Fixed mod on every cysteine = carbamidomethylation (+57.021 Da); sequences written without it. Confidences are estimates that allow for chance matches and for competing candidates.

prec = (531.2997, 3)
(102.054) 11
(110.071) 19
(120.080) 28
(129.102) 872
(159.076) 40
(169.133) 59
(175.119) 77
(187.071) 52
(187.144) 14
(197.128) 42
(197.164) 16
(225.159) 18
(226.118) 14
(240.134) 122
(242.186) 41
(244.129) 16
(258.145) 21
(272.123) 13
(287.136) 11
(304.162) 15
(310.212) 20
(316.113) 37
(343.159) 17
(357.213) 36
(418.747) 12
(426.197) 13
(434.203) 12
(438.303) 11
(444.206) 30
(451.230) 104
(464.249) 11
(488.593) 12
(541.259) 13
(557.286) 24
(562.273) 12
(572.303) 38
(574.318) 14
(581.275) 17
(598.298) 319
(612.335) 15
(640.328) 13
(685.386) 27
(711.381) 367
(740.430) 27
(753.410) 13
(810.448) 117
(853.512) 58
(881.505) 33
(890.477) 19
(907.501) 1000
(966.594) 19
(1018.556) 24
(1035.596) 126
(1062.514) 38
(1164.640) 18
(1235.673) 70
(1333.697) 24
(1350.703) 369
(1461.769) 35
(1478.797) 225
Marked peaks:
y1 +R 175.119
y2 +E 304.162
y3 +F 451.230
y3++ 226.118
y4 +F 598.298
y5 +L 711.381
y6 +V 810.448
y7 +P 907.501
y8 +K 1035.596
y9 +E 1164.640
y10 +A 1235.673
y11 +D 1350.703
y12 +K 1478.797
b2 +LK 242.186
b3 +D 357.213
b6 +AEK 685.386
b8 +PV 881.505
y2-NH3 287.136
y3-NH3 434.203
y4-NH3 581.275
y7-NH3 890.477
y12-NH3 1461.769
b2-NH3 225.159
a8 853.512
internal DA-CO 159.076
internal PV-CO 169.133
internal DA 187.071
internal PV 197.128
internal EK-H2O 240.134
internal KD 244.129
internal EK 258.145
internal PVL 310.212
internal DAE 316.113
internal KPVL 438.303
internal KDAE 444.206
imm(E) 102.054
imm(F) 120.080
Match: LKDAEKPVLFFER (99%)
Mods: none
Theoretical neutral mass: 1590.8770 Da
Precursor mass error: +0.2 ppm
Backbone bonds with an ion: 12 of 12
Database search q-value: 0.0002
Order not fixed by the main ion series: none

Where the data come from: The digestion used trypsin. The instrument was Orbitrap Fusion Lumos.